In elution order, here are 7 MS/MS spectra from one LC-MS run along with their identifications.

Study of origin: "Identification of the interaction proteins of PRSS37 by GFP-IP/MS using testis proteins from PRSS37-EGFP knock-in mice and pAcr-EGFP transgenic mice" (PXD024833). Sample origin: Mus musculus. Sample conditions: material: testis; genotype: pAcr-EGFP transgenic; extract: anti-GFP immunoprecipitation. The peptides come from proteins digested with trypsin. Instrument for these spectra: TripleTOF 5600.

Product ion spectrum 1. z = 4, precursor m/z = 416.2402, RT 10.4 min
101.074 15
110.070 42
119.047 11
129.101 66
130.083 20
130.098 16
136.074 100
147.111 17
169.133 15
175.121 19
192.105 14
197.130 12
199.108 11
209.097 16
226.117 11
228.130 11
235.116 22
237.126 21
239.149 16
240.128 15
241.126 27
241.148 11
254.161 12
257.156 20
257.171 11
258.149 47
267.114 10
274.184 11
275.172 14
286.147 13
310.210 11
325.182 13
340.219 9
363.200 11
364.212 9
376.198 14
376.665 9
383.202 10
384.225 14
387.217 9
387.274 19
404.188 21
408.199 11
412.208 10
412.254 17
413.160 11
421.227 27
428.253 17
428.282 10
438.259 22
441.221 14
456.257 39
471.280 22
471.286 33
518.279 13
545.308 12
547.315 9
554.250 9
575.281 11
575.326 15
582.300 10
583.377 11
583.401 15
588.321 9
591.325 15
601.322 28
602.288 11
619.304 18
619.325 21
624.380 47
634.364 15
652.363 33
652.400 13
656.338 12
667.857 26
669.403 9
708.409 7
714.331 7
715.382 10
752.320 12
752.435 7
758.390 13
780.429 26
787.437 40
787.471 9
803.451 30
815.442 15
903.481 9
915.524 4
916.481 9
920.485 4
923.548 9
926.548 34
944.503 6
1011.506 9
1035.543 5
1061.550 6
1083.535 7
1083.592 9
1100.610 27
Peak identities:
y1 +R	175.121
y2 +V	274.184
y3 +L	387.274
y5 +PV	583.401
y9	1100.610
y10 2+ +H	619.325
y11 2+ +P	667.857
y2-NH3	257.156
y8-NH3	923.548
y9-NH3	1083.592
b9-H2O	1061.550
imm. H	110.070
Putative peptide: KAKPHC[+57.0215]SRNPVLVR
Confidence: 0.90
Modifications: carbamidomethylation on C6; Chemical formula: C71H124N26O18S; Mass error: +0.6 ppm; Intensity explained: 13%; Bond coverage: 7 of 13; Taxon: Mus musculus

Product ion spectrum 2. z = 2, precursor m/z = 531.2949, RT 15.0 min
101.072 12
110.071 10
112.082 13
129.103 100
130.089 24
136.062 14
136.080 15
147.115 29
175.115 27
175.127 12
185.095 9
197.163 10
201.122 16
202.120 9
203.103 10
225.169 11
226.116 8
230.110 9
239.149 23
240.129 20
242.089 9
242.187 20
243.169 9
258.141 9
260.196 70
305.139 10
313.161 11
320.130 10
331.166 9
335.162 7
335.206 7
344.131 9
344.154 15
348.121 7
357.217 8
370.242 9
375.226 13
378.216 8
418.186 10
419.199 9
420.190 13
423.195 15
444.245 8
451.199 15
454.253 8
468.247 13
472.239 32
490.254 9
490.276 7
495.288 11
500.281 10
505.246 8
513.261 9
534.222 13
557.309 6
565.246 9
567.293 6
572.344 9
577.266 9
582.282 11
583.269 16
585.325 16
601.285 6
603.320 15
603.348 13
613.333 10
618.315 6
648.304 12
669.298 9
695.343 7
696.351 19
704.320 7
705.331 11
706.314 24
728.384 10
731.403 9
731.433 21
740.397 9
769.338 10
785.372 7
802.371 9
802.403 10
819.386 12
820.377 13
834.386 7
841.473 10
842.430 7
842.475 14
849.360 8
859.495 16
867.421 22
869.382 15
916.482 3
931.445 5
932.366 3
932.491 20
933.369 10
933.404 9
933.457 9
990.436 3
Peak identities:
y1 +K	147.115
y2 +L	260.196
y3 +D	375.226
y4 +D	490.254
y5 +L	603.348
y6 +K	731.433
y7 +Q	859.495
b2 +TT	203.103
b3 +Q	331.166
b5 +KL	572.344
b7 +DD	802.403
y1-H2O	129.103
y1-NH3	130.089
y2-H2O	242.187
y2-NH3	243.169
y3-H2O	357.217
y4-H2O	472.239
y5-H2O	585.325
y7-H2O	841.473
y7-NH3	842.475
b2-H2O	185.095
b7-NH3	785.372
imm. Q	101.072
Putative peptide: TTQKLDDLK
Confidence: 0.99
Modifications: none; Chemical formula: C45H80N12O17; Mass error: -1.1 ppm; Intensity explained: 36%; Bond coverage: 7 of 8; Taxon: Mus musculus

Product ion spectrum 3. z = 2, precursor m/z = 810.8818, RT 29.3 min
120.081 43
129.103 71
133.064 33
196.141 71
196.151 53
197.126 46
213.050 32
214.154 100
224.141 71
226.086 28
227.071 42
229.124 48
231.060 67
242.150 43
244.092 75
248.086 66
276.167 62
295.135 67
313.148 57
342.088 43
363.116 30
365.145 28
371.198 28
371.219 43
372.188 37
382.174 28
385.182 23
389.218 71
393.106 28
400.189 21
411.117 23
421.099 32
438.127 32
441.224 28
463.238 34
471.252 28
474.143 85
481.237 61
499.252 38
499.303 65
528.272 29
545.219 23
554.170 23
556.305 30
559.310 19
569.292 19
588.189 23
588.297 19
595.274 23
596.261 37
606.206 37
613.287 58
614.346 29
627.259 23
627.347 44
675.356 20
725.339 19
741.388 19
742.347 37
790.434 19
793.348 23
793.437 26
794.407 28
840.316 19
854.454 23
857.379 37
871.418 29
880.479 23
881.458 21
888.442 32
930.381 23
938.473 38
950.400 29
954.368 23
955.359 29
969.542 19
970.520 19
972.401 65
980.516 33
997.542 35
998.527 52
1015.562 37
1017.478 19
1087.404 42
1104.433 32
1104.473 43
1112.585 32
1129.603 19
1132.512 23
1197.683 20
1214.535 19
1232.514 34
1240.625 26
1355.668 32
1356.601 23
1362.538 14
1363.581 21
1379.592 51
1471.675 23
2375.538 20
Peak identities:
y2 +DN	248.086
y3 +D	363.116
y5 +NE	606.206
y11	1104.433
y13 +FK	1379.592
b2 +QL	242.150
b3 +F	389.218
b10	1015.562
b11 +N	1129.603
y2-NH3	231.060
y4-H2O	474.143
y5-H2O	588.189
y11-NH3	1087.404
y12-H2O	1214.535
b2-H2O	224.141
b3-NH3	372.188
b4-H2O	499.303
b10-H2O	997.542
b10-NH3	998.527
b11-NH3	1112.585
b11-H2O 2+	556.305
b12-H2O	1240.625
b13-H2O	1355.668
b14-NH3	1471.675
a2	214.154
PGGT internal	313.148
PGGTSV internal	499.252
imm. F	120.081
Putative peptide: QLFKPGGTSVNEDDN
Confidence: 0.99
Modifications: none; Chemical formula: C68H105N19O27; Mass error: +3.9 ppm; Intensity explained: 35%; Bond coverage: 7 of 14

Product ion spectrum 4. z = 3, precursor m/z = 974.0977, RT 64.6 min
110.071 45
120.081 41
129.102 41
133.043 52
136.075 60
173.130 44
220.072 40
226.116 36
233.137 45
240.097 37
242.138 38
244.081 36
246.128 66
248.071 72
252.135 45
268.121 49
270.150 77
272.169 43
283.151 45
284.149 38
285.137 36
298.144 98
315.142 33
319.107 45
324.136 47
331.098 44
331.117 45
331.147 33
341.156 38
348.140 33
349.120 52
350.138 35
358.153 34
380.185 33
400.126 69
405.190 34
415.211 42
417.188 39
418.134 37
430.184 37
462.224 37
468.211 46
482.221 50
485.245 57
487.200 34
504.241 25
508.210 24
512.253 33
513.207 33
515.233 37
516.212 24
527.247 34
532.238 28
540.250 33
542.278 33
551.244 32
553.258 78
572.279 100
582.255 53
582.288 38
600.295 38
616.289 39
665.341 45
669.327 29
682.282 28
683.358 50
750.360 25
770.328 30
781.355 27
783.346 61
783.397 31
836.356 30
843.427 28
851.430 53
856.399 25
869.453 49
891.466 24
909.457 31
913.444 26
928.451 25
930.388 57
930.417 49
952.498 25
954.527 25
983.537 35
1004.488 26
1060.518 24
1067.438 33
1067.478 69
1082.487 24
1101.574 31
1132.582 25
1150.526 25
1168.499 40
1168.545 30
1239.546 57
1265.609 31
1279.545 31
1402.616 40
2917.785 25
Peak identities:
y3 +FC[+57.0215]R	482.221
y4 +A	553.258
y6 +TE	783.346
y7 +F	930.417
y8 +H	1067.478
y10 +AT	1239.546
y11 +Y	1402.616
b2 +C[+57.0215]S	248.071
b3 +T	349.120
y9-H2O	1150.526
a1	133.043
a2	220.072
TC[+57.0215]G internal	319.107
C[+57.0215]GL internal	331.147
PATC[+57.0215]G internal	487.200
PAEYA internal	532.238
imm. H	110.071
imm. F	120.081
imm. Y	136.075
Putative peptide: C[+57.0215]STC[+57.0215]LPATC[+57.0215]GLPAEYATHFTEAFC[+57.0215]R
Confidence: 0.90
Modifications: carbamidomethylation on C1, carbamidomethylation on C4, carbamidomethylation on C9 and carbamidomethylation on C24; Chemical formula: C124H186N34O40S4; Mass error: +9.0 ppm; Intensity explained: 23%; Bond coverage: 9 of 24; Taxon: Mus musculus

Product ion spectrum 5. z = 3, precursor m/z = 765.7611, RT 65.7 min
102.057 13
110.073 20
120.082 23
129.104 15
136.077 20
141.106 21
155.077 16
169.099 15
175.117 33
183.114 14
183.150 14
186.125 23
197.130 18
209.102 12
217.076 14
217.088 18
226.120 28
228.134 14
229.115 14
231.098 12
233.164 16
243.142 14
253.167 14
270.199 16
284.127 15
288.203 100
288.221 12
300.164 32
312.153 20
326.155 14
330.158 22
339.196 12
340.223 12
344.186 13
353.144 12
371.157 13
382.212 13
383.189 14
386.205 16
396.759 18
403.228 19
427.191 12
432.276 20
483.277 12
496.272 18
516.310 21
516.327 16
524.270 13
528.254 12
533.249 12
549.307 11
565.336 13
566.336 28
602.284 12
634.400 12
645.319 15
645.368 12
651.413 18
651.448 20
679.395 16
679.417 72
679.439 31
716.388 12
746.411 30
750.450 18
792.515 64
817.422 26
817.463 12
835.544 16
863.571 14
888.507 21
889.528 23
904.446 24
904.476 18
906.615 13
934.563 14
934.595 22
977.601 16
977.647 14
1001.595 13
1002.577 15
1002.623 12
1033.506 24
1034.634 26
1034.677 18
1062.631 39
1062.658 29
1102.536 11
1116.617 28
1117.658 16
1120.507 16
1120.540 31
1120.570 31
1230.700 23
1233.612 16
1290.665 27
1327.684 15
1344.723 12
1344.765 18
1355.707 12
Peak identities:
y1 +R	175.117
y3 +VE	403.228
y4 +I	516.310
y5 +E	645.368
y6 +T	746.411
y8 +SA	904.476
y9 +E	1033.506
y10 +S	1120.540
y11 +L	1233.612
y12 +G	1290.665
b6	566.336
b7 +L	679.417
b7 2+	340.223
b8 +L	792.515
b8 2+	396.759
b9 2+ +A	432.276
b10 +A	934.595
b12 +AG	1062.631
y3-NH3	386.205
y10-H2O	1102.536
b2-NH3	253.167
b6-NH3	549.307
b18-NH3 2+	817.463
APG internal	226.120
Putative peptide: LRAPGALLAAAGLSESATEIVER
Confidence: 0.99
Modifications: none; Chemical formula: C99H171N29O33; Mass error: +0.9 ppm; Intensity explained: 31%; Bond coverage: 15 of 22; Taxon: Mus musculus

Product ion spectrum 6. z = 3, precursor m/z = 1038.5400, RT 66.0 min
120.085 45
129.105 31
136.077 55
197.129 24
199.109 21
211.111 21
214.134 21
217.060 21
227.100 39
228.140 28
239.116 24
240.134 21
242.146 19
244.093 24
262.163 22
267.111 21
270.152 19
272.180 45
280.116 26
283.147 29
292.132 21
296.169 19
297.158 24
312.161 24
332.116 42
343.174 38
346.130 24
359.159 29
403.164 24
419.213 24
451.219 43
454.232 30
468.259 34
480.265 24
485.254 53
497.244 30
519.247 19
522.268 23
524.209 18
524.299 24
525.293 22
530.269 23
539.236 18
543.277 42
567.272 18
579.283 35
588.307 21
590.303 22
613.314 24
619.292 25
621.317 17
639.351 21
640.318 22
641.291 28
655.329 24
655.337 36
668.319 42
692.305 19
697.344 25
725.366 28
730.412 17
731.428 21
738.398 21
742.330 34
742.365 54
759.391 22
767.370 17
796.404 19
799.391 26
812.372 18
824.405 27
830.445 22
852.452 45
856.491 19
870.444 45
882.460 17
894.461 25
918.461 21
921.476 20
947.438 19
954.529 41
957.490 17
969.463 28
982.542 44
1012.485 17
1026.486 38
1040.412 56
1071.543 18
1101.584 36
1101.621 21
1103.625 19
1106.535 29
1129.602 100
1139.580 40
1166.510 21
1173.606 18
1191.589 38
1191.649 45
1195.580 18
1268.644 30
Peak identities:
y4	524.299
y6 +VD	738.398
y7 +N	852.452
y10 +PEI	1191.649
b4	451.219
b5 +Q	579.283
b6 +Y	742.365
b8 +QV	969.463
b9 +G	1026.486
b10 +L	1139.580
b11 +E	1268.644
y5-H2O	621.317
y10-H2O	1173.606
imm. Y	136.077
Putative peptide: ALEHQYQVGLEALNENLPEINVDLTYK
Confidence: 0.90
Modifications: none; Chemical formula: C139H217N35O46; Mass error: +8.5 ppm; Intensity explained: 18%; Bond coverage: 11 of 26; Taxon: Mus musculus

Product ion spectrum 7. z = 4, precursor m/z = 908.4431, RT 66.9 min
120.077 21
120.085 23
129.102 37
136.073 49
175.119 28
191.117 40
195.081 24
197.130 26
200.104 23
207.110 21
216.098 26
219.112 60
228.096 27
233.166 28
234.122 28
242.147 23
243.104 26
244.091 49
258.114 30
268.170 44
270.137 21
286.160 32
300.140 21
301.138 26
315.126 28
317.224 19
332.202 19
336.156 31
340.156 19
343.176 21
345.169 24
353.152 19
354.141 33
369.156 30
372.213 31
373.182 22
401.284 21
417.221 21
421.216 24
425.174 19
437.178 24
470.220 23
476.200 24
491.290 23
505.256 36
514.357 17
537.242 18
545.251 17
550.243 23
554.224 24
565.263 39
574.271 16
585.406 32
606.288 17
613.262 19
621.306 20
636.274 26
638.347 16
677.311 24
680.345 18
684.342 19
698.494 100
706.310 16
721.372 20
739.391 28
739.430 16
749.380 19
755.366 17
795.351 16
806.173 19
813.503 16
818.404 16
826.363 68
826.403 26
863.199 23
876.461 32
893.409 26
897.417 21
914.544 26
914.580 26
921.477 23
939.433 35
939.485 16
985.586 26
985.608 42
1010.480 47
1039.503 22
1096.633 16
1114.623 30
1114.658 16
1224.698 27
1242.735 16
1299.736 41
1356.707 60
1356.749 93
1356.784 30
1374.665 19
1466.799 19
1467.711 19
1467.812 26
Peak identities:
y3 +AVK	317.224
y5 +SS	491.290
y6 +F	638.347
y7 +T	739.391
y8 +H	876.461
y9 +Y	1039.503
y12 +TSF	1374.665
b5	606.288
b7 +YG	826.363
b9 +IA	1010.480
y1-H2O	129.102
b3-NH3	373.182
a2	234.122
imm. Y	136.073
Putative peptide: NFKDTYGIALTAYVNEAQEQTSFYHTFSSAVK
Confidence: 0.90
Modifications: none; Chemical formula: C165H240N40O53; Mass error: +3.3 ppm; Intensity explained: 16%; Bond coverage: 10 of 31; Taxon: Mus musculus